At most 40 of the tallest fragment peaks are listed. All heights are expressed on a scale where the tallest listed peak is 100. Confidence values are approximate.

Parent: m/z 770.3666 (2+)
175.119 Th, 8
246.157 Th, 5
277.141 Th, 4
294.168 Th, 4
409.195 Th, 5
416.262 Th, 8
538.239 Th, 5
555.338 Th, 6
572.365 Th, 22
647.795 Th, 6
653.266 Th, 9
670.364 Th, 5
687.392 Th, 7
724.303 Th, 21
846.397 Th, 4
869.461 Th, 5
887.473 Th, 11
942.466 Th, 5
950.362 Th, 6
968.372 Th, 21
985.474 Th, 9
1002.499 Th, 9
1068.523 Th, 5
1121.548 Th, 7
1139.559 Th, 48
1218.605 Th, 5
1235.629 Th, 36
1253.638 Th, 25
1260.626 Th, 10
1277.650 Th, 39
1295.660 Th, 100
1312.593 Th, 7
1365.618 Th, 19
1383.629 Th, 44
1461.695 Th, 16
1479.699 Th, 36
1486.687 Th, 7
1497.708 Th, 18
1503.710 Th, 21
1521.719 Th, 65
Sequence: EDHRDAEDAVRAR
Reliability: 98%
Other possibilities: none in contention
Modified residues: none | Elemental formula: C60H98N24O24 | Calculated monoisotopic mass: 1538.7186 Da | Precursor error: +0.0 ppm | Explained intensity: 47% | Cleavages seen: 8 of 12 | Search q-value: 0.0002 | Protein: Probable splicing factor, arginine/serine-rich 3 (rsp-3, Q9NEW6) | Location: 54-66 | Neutral mass: 1538.719 Da | Specificity: one end was not made by the enzyme | Residues whose order the peaks leave open: E1-D2, H3-R4, A9-R11
Labelled peaks: {"y11": 1295.660, "y11-H2O": 1277.650, "y5": 572.365, "b8": 968.372, "b6": 724.303, "b12": 1365.618, "y8": 887.473, "y9": 1002.499, "b5": 653.266, "y9-NH3": 985.474, "y1": 175.119, "y6": 687.392, "y5-NH3": 555.338, "b11++": 647.795, "b8-H2O": 950.362, "DHR internal": 409.195, "y2": 246.157, "b4": 538.239, "y6-NH3": 670.364, "y8-H2O": 869.461, "HR internal": 294.168}

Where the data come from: The material is from Caenorhabditis elegans. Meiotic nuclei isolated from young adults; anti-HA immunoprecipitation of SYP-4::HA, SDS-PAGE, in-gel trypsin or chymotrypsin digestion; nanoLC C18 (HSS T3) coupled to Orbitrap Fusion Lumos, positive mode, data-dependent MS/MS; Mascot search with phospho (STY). Sample conditions: strain: syp-4::ha(ie29); gfp::cosa-1(meIs8); genotype: HA-tagged SYP-4, GFP-tagged COSA-1; material: meiotic nuclei from germline; time: young adult (48 hours after L1); medium: peptone-enriched nematode growth medium with E. coli OP50; treatment: bait: anti-HA antibody (SYP-4::HA); extract: anti-HA immunoprecipitation, in-gel digestion. Cleavage enzyme: chymotrypsin.